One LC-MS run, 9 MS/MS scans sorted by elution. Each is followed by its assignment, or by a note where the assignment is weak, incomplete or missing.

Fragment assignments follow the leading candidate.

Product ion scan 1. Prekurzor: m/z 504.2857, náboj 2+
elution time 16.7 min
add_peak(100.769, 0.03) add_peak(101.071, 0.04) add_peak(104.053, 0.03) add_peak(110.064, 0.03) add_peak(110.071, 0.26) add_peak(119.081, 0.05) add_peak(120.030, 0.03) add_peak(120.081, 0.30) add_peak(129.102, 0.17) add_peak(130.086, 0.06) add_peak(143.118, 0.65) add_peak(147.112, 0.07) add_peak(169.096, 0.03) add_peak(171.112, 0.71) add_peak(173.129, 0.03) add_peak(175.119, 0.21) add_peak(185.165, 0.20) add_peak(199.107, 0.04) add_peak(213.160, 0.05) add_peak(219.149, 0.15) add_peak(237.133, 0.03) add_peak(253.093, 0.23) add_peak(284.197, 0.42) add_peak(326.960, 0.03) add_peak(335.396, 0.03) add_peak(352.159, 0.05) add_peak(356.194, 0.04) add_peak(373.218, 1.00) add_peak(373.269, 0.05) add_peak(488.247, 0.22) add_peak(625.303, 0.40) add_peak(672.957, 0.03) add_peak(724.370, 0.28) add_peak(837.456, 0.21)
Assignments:
| m/z | ion |
|---|---|
| 110.071 | immonium H |
| 143.118 | a2 |
| 171.112 | b2 |
| 175.119 | y1 |
| 185.165 | int VL-CO |
| 199.107 | int PT |
| 213.160 | int VL |
| 237.133 | int VH |
| 253.093 | int HD |
| 284.197 | b3 |
| 352.159 | int VHD |
| 356.194 | y3-NH3 |
| 373.218 | y3 |
| 488.247 | y4 |
| 625.303 | y5 |
| 724.370 | y6 |
| 837.456 | y7 |
Proposed peptide: AVLVHDPTR
How sure: 95%
Competing matches: none in contention
Calculated monoisotopic mass: 1006.5560 Da | Precursor error: +0.9 ppm | Explained intensity: 81% | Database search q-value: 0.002 | Measured neutral mass: 1006.557 Da

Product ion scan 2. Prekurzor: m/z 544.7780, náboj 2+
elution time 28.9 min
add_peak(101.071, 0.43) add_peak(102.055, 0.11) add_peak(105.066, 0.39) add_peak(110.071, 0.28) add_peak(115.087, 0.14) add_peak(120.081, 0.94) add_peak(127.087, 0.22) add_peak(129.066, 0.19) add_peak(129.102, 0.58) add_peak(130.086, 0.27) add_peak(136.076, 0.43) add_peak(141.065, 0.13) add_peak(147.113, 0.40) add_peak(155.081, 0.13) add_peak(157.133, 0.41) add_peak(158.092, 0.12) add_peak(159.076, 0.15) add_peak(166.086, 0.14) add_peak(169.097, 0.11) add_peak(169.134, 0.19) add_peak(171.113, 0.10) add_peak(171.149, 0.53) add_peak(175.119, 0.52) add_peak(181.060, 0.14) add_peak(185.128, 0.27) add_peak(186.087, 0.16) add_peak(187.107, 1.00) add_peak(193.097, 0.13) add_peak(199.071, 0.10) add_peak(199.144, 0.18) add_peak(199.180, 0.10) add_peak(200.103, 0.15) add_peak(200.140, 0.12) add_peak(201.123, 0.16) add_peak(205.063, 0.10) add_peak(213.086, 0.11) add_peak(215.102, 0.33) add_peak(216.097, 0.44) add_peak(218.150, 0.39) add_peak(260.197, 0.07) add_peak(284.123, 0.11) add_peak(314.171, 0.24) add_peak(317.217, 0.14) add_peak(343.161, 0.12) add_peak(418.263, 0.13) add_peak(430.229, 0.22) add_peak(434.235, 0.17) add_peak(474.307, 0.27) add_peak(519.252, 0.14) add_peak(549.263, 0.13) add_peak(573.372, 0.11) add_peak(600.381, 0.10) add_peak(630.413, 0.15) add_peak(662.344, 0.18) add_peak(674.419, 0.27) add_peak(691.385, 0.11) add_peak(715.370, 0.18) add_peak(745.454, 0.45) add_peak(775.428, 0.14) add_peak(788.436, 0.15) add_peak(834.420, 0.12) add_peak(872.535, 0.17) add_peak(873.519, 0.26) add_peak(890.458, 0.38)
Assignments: none
Proposed peptide: unknown
Measured neutral mass: 1087.541 Da

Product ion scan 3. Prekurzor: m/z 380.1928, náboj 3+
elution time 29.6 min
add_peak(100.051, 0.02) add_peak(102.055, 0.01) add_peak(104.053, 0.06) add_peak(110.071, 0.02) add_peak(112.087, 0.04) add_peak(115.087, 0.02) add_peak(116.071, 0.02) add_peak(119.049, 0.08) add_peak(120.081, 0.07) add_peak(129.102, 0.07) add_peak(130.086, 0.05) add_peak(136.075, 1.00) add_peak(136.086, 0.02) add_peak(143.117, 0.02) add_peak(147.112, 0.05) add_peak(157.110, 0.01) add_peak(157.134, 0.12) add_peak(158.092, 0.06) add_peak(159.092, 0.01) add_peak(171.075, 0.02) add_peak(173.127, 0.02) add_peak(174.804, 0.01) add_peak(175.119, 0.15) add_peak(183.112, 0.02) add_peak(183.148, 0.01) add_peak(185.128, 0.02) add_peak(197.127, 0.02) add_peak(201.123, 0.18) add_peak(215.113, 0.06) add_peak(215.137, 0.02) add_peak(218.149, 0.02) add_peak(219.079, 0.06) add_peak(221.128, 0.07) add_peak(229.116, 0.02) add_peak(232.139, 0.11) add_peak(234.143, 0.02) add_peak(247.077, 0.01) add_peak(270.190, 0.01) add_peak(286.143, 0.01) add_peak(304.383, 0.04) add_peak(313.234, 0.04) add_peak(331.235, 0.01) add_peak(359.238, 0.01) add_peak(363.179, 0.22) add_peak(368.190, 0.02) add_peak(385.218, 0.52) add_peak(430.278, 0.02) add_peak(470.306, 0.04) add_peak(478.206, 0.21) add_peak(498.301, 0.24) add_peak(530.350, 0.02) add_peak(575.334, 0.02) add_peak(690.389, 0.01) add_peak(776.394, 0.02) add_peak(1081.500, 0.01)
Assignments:
| m/z | ion |
|---|---|
| 104.053 | immonium M |
| 112.087 | immonium R-NH3 |
| 136.075 | immonium Y |
| 157.110 | y1-H2O |
| 158.092 | y1-NH3 |
| 175.119 | y1 |
| 201.123 | int ID-CO |
| 215.113 | y2-NH3 |
| 229.116 | int ID |
| 232.139 | y2 |
| 270.190 | b2 |
| 363.179 | y3 |
| 368.190 | b3-NH3 |
| 385.218 | b3 |
| 470.306 | a4 |
| 478.206 | y4 |
| 498.301 | b4 |
| 776.394 | b6 |
Proposed peptide: RIDLYDMGR
How sure: 99%
Competing matches: none in contention
Calculated monoisotopic mass: 1137.5601 Da | Precursor error: -3.1 ppm | Explained intensity: 73% | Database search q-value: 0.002 | Measured neutral mass: 1137.557 Da

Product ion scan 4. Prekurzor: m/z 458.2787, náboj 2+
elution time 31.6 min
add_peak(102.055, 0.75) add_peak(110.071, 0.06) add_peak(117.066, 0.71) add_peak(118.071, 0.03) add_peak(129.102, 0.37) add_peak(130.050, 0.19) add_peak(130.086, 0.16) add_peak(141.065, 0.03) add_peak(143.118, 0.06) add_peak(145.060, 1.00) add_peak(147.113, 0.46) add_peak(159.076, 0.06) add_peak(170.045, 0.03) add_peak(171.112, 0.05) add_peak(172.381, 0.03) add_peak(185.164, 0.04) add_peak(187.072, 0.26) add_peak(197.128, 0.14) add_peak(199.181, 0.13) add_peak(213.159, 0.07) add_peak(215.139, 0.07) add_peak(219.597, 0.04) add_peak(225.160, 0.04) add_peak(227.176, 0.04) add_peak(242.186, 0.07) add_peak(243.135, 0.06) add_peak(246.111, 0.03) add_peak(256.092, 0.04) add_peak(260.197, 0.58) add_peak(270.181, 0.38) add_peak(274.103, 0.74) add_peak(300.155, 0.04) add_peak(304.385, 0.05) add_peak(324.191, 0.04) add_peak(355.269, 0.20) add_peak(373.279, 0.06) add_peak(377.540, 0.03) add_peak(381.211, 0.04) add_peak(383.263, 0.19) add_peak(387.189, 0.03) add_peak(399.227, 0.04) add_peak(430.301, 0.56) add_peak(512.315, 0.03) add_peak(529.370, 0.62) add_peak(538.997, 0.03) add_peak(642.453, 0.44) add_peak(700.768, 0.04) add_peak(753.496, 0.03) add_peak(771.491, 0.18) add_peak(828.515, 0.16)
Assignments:
| m/z | ion |
|---|---|
| 102.055 | immonium E |
| 117.066 | a2 |
| 118.071 | a2 isotope |
| 129.102 | y1-H2O |
| 130.086 | y1-NH3 |
| 143.118 | int GI-CO |
| 145.060 | b2 |
| 147.113 | y1 |
| 159.076 | int GE-CO |
| 171.112 | int GI |
| 185.164 | int IV-CO |
| 187.072 | int GE |
| 199.181 | int IL-CO |
| 213.159 | int IV |
| 215.139 | int EI-CO |
| 227.176 | int IL |
| 242.186 | y2-H2O |
| 243.135 | int EI |
| 256.092 | b3-H2O |
| 260.197 | y2 |
| 270.181 | int IVG |
| 274.103 | b3 |
| 300.155 | int GEI |
| 355.269 | y3-H2O |
| 373.279 | y3 |
| 383.263 | int IVGI |
| 387.189 | b4 |
| 430.301 | y4 |
| 529.370 | y5 |
| 642.453 | y6 |
| 771.491 | y7 |
| 828.515 | y8 |
Proposed peptide: SGEIVGILK
How sure: 99%
Competing matches: none in contention
Calculated monoisotopic mass: 914.5437 Da | Precursor error: -0.9 ppm | Explained intensity: 90% | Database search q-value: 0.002 | Measured neutral mass: 914.543 Da

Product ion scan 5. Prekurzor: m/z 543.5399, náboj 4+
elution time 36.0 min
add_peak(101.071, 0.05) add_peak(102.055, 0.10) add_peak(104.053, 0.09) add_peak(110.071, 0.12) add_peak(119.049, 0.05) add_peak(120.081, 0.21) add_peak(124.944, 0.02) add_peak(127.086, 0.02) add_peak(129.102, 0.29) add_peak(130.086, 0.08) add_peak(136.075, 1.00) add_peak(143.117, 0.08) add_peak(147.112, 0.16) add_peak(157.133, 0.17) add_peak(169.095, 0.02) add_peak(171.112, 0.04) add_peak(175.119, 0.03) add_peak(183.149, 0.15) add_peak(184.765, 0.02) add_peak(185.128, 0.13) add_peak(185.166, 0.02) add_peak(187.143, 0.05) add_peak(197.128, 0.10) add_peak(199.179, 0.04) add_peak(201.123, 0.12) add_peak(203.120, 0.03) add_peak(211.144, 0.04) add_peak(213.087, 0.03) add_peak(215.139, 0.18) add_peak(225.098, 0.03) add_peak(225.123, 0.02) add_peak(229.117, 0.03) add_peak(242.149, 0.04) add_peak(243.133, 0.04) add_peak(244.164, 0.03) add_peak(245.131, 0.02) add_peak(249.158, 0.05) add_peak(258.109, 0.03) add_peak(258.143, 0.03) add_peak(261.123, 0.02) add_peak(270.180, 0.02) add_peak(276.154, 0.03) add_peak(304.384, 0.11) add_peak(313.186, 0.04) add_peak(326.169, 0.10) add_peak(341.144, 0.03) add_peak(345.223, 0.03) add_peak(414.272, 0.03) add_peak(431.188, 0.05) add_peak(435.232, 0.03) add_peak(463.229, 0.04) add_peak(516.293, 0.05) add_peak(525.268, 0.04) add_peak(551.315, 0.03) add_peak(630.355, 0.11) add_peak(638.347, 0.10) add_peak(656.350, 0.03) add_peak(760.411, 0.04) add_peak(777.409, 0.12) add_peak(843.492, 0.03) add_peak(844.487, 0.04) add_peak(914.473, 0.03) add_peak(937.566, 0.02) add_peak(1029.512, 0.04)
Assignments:
| m/z | ion |
|---|---|
| 101.071 | immonium Q |
| 102.055 | immonium E |
| 110.071 | immonium H |
| 120.081 | immonium F |
| 129.102 | y1-H2O |
| 130.086 | y1-NH3 |
| 136.075 | immonium Y |
| 147.112 | y1 |
| 157.133 | a2 |
| 183.149 | int PI-CO |
| 185.128 | b2 |
| 187.143 | int TI-CO |
| 197.128 | int TI-H2O |
| 201.123 | int ID-CO |
| 211.144 | int PI |
| 215.139 | int TI |
| 229.117 | int ID |
| 242.149 | int LQ |
| 258.109 | int QE |
| 258.143 | y2-H2O |
| 261.123 | int YP |
| 276.154 | y2 |
| 313.186 | b3 |
| 326.169 | int PID |
| 463.229 | int PIDH |
| 525.268 | b5-H2O |
| 551.315 | y4 |
| 638.347 | b6-H2O |
| 777.409 | y6 |
| 914.473 | y7 |
Proposed peptide: ALQETILYPIDHPEKFEK
How sure: 99%
Competing matches: none in contention
Calculated monoisotopic mass: 2170.1310 Da | Precursor error: -0.2 ppm | Explained intensity: 73% | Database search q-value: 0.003 | Measured neutral mass: 2170.130 Da

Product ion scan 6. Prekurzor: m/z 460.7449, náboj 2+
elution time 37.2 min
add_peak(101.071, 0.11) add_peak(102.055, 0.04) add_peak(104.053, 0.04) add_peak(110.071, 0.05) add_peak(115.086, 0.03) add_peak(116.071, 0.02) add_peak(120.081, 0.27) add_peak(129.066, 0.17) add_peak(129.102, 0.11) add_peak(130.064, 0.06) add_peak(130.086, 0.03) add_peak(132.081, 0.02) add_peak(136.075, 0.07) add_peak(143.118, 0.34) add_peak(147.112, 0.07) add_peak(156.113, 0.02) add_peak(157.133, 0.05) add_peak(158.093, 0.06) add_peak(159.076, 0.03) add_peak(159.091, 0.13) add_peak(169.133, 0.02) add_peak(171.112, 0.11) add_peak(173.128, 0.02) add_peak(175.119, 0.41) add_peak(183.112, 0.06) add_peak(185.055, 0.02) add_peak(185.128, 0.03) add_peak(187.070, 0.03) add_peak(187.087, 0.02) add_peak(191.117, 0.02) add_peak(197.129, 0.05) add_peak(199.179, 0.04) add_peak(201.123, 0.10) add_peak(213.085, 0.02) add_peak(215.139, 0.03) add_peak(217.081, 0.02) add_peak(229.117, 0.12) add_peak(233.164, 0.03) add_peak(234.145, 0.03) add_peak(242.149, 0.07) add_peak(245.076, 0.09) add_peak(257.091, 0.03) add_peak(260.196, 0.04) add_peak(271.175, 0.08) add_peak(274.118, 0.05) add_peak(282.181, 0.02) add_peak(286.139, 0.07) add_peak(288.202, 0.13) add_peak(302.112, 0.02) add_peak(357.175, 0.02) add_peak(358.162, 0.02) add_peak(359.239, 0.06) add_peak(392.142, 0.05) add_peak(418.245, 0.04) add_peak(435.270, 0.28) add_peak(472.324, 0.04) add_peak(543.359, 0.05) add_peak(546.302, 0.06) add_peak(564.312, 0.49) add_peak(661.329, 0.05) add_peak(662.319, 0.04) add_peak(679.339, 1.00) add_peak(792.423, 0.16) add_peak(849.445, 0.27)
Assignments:
| m/z | ion |
|---|---|
| 101.071 | a2 |
| 102.055 | immonium E |
| 120.081 | immonium F |
| 129.066 | b2 |
| 143.118 | int GL-CO |
| 158.093 | y1-NH3 |
| 171.112 | int GL |
| 175.119 | y1 |
| 201.123 | int LD-CO |
| 217.081 | int DE-CO |
| 229.117 | int LD |
| 242.149 | b3 |
| 245.076 | int DE |
| 271.175 | y2-NH3 |
| 286.139 | int GLD |
| 288.202 | y2 |
| 357.175 | b4 |
| 358.162 | int LDE |
| 392.142 | int DEF |
| 418.245 | y3-NH3 |
| 435.270 | y3 |
| 546.302 | y4-H2O |
| 564.312 | y4 |
| 661.329 | y5-H2O |
| 662.319 | y5-NH3 |
| 679.339 | y5 |
| 792.423 | y6 |
| 849.445 | y7 |
Proposed peptide: AGLDEFLR
How sure: 98%
Competing matches: none in contention
Calculated monoisotopic mass: 919.4763 Da | Precursor error: -1.2 ppm | Explained intensity: 76% | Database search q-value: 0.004 | Measured neutral mass: 919.475 Da

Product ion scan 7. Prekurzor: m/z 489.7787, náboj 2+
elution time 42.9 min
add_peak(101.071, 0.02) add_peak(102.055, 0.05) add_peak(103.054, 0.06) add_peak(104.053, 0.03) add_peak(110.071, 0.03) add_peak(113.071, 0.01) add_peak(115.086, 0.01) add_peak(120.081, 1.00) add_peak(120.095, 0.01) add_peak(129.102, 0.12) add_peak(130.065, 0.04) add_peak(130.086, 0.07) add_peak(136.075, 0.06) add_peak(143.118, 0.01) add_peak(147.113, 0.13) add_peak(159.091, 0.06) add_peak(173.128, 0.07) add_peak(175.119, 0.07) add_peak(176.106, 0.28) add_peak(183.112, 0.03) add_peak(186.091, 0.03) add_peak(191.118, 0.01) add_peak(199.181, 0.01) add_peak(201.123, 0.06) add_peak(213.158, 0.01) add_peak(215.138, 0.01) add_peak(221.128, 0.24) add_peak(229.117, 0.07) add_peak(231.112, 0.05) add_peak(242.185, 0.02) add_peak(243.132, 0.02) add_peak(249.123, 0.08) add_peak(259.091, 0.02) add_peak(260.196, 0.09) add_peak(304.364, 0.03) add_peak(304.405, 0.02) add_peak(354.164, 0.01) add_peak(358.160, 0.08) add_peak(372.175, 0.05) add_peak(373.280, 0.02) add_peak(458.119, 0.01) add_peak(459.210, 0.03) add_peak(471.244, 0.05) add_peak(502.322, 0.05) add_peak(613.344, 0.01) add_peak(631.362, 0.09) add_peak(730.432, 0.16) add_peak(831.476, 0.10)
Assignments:
| m/z | ion |
|---|---|
| 102.055 | immonium E |
| 120.081 | immonium F |
| 129.102 | y1-H2O |
| 130.086 | y1-NH3 |
| 147.113 | y1 |
| 173.128 | int TV-CO |
| 183.112 | int TV-H2O |
| 201.123 | int TV |
| 215.138 | int EL-CO |
| 221.128 | a2 |
| 229.117 | int VE |
| 231.112 | b2-H2O |
| 242.185 | y2-H2O |
| 243.132 | int EL |
| 249.123 | b2 |
| 259.091 | int EE |
| 260.196 | y2 |
| 354.164 | int EEL-H2O |
| 358.160 | int VEE |
| 372.175 | int EEL |
| 373.280 | y3 |
| 459.210 | int TVEE |
| 471.244 | int VEEL |
| 502.322 | y4 |
| 631.362 | y5 |
| 730.432 | y6 |
| 831.476 | y7 |
Proposed peptide: FTVEELLK
How sure: 99%
Competing matches: none in contention
Calculated monoisotopic mass: 977.5433 Da | Precursor error: -0.5 ppm | Explained intensity: 77% | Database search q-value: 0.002 | Measured neutral mass: 977.543 Da

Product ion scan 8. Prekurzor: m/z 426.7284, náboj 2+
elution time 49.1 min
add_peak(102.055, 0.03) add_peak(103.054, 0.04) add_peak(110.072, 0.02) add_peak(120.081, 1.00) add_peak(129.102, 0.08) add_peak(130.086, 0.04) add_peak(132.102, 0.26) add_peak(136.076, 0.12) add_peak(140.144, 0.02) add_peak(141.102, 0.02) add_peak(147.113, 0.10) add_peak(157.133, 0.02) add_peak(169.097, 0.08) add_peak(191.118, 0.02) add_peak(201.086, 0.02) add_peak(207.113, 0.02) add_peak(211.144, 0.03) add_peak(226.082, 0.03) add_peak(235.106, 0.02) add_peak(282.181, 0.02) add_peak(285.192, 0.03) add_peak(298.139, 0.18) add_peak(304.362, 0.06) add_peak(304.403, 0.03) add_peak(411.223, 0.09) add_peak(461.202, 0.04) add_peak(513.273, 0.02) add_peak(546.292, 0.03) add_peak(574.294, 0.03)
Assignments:
| m/z | ion |
|---|---|
| 102.055 | immonium E |
| 120.081 | immonium F |
| 132.102 | y1 |
| 136.076 | immonium Y |
| 141.102 | int PA-CO |
| 169.097 | int PA |
| 201.086 | int AE |
| 211.144 | b2 |
| 282.181 | b3 |
| 298.139 | int PAE |
| 411.223 | b4 |
| 461.202 | int PAEY |
Proposed peptide: LPAEYFL
How sure: 70%
Competing matches: another sequence or form (30%)
Measured neutral mass: 851.442 Da

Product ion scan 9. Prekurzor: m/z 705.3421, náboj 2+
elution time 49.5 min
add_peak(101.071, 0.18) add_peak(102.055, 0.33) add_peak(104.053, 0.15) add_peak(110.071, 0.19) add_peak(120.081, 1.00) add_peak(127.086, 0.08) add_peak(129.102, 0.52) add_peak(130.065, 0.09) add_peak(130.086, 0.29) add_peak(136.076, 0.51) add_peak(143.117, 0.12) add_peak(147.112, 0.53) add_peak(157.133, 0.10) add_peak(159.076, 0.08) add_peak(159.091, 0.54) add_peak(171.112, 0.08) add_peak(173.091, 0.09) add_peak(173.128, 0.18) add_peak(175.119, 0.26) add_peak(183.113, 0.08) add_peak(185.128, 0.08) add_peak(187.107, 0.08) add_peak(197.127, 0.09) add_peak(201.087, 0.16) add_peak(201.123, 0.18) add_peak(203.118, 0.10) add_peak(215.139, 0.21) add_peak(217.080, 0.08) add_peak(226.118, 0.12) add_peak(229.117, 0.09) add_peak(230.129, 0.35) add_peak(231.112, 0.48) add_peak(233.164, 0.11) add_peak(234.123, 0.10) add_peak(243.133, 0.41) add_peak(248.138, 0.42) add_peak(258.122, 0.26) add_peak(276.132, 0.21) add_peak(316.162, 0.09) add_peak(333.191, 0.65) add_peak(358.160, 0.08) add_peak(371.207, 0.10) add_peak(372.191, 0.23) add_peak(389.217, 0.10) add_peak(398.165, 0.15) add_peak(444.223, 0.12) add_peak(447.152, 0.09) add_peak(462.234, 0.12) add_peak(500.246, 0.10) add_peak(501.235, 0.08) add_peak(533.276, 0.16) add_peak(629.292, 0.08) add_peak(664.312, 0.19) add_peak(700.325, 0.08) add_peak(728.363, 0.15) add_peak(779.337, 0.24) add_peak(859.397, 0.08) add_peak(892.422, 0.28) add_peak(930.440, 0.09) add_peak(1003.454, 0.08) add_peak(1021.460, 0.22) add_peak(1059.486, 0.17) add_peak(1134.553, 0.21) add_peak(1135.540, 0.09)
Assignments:
| m/z | ion |
|---|---|
| 101.071 | a1 |
| 102.055 | immonium E |
| 104.053 | immonium M |
| 120.081 | immonium F |
| 129.102 | y1-H2O |
| 130.086 | y1-NH3 |
| 147.112 | y1 |
| 159.091 | immonium W |
| 173.091 | int AE-CO |
| 201.087 | int AE |
| 201.123 | int LD-CO |
| 215.139 | int LE-CO |
| 229.117 | int LD |
| 243.133 | int LE |
| 248.138 | a2 |
| 258.122 | b2-H2O |
| 276.132 | b2 |
| 316.162 | y2-NH3 |
| 333.191 | y2 |
| 358.160 | int ELD |
| 371.207 | b3-H2O |
| 372.191 | b3-NH3 |
| 389.217 | b3 |
| 444.223 | y3-H2O |
| 447.152 | int DMAE |
| 462.234 | y3 |
| 500.246 | b4-H2O |
| 501.235 | b4-NH3 |
| 533.276 | y4 |
| 664.312 | y5 |
| 728.363 | b6-H2O |
| 779.337 | y6 |
| 859.397 | b7-H2O |
| 892.422 | y7 |
| 930.440 | b8-H2O |
| 1003.454 | y8-H2O |
| 1021.460 | y8 |
| 1059.486 | b9-H2O |
| 1134.553 | y9 |
Proposed peptide: QFLELDMAEWK
How sure: 99%
Competing matches: none in contention
Calculated monoisotopic mass: 1408.6697 Da | Precursor error: -0.0 ppm | Explained intensity: 71% | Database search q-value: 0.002 | Measured neutral mass: 1408.670 Da

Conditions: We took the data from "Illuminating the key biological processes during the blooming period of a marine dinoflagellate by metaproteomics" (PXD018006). The biological source of the sample is Prorocentrum donghaiense. Sample conditions: material: cells (field phytoplankton); setting: coastal sea, dinoflagellate bloom area; extract: tryptic peptides, high-pH reversed-phase fraction. The protease here was trypsin. The instrument in this experiment was Q Exactive HF; ions were fragmented by HCD.